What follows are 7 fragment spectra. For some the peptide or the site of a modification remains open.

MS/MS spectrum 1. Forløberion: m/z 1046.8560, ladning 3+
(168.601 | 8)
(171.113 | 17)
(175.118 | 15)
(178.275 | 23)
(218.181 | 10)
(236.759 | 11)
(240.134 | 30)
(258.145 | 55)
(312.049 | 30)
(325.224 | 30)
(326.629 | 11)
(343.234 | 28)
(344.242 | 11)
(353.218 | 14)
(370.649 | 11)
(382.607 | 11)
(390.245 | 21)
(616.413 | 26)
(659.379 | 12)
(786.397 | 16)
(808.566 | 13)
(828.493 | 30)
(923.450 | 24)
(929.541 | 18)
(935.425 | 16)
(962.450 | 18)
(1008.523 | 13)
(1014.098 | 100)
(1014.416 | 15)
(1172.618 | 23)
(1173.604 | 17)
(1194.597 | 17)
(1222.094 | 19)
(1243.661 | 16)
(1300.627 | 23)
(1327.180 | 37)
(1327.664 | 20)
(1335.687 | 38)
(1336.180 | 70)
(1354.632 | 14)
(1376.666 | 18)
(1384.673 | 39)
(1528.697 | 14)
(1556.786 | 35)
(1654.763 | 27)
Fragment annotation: no assignments
Best match: unidentified

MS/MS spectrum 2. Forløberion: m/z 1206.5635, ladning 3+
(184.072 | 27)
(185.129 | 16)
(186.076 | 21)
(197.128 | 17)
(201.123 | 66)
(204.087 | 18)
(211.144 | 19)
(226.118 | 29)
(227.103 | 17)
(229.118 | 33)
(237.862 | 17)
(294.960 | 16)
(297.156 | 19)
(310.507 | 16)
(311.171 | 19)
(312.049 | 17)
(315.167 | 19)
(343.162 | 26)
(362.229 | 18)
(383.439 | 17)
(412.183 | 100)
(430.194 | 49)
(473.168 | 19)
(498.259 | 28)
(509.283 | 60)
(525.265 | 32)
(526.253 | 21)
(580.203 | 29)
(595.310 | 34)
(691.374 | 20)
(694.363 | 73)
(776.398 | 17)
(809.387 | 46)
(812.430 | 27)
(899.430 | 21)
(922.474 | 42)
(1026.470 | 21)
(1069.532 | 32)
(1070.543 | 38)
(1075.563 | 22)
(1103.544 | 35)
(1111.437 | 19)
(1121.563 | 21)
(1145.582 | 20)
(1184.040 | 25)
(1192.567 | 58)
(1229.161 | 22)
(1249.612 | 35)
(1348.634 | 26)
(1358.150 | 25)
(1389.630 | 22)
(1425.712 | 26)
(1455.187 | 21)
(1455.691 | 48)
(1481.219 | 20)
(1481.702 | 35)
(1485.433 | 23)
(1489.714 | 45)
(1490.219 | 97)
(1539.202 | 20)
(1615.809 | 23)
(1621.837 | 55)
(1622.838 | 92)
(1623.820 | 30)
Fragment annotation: no assignments
Best match: no peptide assigned

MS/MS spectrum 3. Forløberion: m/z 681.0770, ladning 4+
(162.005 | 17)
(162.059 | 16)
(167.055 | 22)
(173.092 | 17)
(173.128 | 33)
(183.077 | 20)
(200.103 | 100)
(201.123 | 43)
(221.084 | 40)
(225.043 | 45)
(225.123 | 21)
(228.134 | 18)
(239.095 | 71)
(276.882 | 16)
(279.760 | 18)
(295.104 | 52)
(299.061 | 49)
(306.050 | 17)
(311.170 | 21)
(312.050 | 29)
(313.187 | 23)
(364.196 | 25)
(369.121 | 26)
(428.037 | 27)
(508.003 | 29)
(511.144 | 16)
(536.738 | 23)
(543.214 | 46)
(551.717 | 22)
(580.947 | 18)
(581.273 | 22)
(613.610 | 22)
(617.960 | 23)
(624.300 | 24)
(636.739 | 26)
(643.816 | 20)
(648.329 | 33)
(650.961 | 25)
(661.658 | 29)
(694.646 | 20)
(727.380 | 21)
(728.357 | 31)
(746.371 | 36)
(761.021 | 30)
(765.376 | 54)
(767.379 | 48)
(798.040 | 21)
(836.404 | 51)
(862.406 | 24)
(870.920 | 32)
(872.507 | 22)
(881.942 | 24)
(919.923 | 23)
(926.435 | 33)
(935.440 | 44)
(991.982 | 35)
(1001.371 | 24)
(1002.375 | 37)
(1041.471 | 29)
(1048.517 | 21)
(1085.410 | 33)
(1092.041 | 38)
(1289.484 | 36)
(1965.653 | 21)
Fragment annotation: no assignments
Best match: no peptide assigned

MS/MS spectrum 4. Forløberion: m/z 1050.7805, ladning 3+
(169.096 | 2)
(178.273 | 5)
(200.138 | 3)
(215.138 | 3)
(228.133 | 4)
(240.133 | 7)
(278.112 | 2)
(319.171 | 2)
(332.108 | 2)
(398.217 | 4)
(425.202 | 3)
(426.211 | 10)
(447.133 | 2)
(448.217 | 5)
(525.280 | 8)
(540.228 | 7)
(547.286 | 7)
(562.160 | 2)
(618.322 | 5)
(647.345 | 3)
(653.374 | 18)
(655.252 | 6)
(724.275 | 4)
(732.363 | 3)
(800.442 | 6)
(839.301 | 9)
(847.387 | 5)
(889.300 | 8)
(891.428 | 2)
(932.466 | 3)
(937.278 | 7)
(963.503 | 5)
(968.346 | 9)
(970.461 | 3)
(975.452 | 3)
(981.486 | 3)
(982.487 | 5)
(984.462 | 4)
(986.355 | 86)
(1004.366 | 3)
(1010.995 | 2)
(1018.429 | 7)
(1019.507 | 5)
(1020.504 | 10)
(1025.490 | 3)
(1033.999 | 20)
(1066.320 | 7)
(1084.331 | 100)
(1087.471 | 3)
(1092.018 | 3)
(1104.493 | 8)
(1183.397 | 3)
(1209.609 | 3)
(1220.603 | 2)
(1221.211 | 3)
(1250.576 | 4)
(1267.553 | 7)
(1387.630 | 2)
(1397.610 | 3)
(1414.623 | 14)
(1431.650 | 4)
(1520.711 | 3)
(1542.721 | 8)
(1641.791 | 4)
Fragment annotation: y9 = 1084.331 | y10 +V = 1183.397 | b4 = 448.217 | b5 +V = 547.286 | b6 +A = 618.322 | b7 +N = 732.363 | b8 +D = 847.387 | b9 +Q = 975.452 | b10 +E = 1104.493 | b11 +Y = 1267.553 | b12 +F = 1414.623 | b13 +K = 1542.721 | b16(2+) +PAA = 891.428 | b17(2+) +W = 984.462 | b18(2+) +V = 1033.999 | y3-H3PO4 = 332.108 | y4-H3PO4 = 447.133 | y5-H3PO4 = 562.160 | y8-H3PO4 = 889.300 | y9-H3PO4 = 986.355 | y9-H2O = 1066.320 | b10-NH3 = 1087.471 | b18-NH3(2+) = 1025.490 | int. PA = 169.096 | int. PAA = 240.133 | int. PPTE = 425.202 | int. PAAW = 426.211 | int. PAAWV = 525.280 | int. PPTED = 540.228 | int. PPTEDD = 655.252
Best match: FGKDVANDQEYFKPAAWVPPTEDDS(ph)DE
Reliability: 75%
Other candidates: FGKDVANDQEYFKPAAWVPPT(ph)EDDSDE (confidence 25%)

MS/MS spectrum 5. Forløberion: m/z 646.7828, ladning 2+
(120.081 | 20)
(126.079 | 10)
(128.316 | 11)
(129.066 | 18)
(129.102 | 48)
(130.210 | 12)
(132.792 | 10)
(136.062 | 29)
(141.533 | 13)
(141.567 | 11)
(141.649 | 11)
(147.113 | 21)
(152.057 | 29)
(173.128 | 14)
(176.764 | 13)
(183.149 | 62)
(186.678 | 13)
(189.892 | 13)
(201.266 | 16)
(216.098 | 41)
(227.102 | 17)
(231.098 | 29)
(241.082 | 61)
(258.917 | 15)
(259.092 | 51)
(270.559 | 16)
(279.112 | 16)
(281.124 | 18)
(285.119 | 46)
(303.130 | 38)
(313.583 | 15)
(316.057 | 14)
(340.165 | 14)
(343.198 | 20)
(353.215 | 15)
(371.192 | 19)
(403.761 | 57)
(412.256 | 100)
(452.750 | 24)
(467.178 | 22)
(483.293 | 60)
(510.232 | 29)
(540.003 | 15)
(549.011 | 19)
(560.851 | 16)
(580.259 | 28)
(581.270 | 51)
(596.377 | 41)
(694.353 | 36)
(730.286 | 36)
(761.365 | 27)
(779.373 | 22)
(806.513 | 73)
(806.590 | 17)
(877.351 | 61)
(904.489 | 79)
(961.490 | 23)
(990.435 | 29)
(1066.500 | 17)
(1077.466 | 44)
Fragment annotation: y1 +K = 147.113 | y6 = 730.286 | y7 +F = 877.351 | y8 +L = 990.435 | y9 +S = 1077.466 | b2 +TN = 216.098 | b3 +S = 303.130 | y1-H2O = 129.102 | y7-H3PO4 = 779.373 | b3-H2O = 285.119 | imm(F) = 120.081
Best match: TNSLFTSS(ph)PMK
Reliability: 75%
Other candidates: TNSLFTS(ph)SPMK (confidence 15%); TNSLFT(ph)SSPMK (confidence 10%)

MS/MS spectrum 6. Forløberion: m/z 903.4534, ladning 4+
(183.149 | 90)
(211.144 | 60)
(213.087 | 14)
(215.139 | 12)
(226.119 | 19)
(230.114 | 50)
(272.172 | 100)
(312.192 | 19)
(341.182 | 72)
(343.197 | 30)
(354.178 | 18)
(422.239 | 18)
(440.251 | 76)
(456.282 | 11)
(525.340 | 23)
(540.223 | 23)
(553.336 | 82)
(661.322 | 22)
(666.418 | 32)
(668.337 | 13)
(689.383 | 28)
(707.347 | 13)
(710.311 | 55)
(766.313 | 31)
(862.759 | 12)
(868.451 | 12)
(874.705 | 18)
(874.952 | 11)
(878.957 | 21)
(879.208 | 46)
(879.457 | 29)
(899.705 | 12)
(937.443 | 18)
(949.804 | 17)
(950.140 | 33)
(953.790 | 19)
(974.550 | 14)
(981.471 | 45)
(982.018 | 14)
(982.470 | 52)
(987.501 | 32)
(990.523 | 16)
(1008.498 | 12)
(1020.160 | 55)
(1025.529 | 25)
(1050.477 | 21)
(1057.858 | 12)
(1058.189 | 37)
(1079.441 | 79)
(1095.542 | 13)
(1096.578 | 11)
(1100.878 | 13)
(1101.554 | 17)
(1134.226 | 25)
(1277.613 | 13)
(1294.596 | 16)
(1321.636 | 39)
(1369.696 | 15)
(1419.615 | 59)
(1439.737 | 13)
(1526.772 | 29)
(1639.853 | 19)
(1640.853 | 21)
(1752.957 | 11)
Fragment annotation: no assignments
Best match: no reliable match

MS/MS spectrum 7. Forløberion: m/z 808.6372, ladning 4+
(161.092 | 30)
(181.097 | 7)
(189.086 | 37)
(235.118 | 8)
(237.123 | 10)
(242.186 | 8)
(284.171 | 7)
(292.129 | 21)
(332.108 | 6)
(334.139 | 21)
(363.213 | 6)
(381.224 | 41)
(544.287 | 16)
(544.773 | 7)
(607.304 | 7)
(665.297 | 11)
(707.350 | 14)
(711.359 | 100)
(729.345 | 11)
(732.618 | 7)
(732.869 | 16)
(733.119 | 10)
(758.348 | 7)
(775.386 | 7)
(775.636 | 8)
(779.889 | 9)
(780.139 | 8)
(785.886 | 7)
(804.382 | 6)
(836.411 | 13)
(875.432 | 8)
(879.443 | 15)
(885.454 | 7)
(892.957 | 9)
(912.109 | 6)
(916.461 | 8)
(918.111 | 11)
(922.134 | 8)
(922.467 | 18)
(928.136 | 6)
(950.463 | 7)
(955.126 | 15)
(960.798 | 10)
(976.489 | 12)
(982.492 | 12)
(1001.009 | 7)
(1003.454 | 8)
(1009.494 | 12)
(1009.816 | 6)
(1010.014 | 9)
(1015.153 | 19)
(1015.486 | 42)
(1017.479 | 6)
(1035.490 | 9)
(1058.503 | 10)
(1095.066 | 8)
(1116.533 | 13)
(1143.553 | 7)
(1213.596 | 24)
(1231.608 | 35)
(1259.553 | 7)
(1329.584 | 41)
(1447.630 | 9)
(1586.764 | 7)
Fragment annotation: y2 +HK = 284.171 | y3 +P = 381.224 | y4 +Y = 544.287 | y5 +Y = 707.350 | y7 +AT = 879.443 | y11 = 1329.584 | y11(2+) = 665.297 | y12(2+) +K = 729.345 | y13(2+) +L = 785.886 | y14(2+) +T = 836.411 | y15(2+) +L = 892.957 | y16(2+) +D = 950.463 | y18(2+) +SE = 1058.503 | y20(2+) +GI = 1143.553 | y24(3+) = 918.111 | y25(3+) +Q = 960.798 | y26(3+) +Y = 1015.153 | b2 +ST = 189.086 | b9 = 1003.454 | b10 +I = 1116.533 | b13 +SED = 1447.630 | y3-H2O = 363.213 | y9-H3PO4 = 1035.490 | y11-H3PO4 = 1231.608 | b3-H2O = 334.139 | a2 = 161.092 | precursor-NH3(4+) = 804.382 | int. PH = 235.118 | int. LK = 242.186 | int. YQ = 292.129 | int. SED = 332.108 | y26(3+)+i = 1015.486
Best match: STYQESLHGISEDLTLKPVSS(ph)ATYYPHK
Reliability: 55%
Other candidates: STYQESLHGISEDLTLKPVS(ph)SATYYPHK (confidence 40%)

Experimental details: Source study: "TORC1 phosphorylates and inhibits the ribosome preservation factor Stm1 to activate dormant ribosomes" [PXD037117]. Organisms in this study: Saccharomyces cerevisiae and Homo sapiens. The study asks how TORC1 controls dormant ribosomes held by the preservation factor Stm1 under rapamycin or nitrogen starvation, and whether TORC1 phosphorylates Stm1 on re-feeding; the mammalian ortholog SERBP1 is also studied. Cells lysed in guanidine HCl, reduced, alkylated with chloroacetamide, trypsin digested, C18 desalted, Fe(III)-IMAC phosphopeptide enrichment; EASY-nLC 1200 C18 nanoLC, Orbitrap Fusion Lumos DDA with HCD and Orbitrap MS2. Instrument used: Orbitrap Fusion Lumos.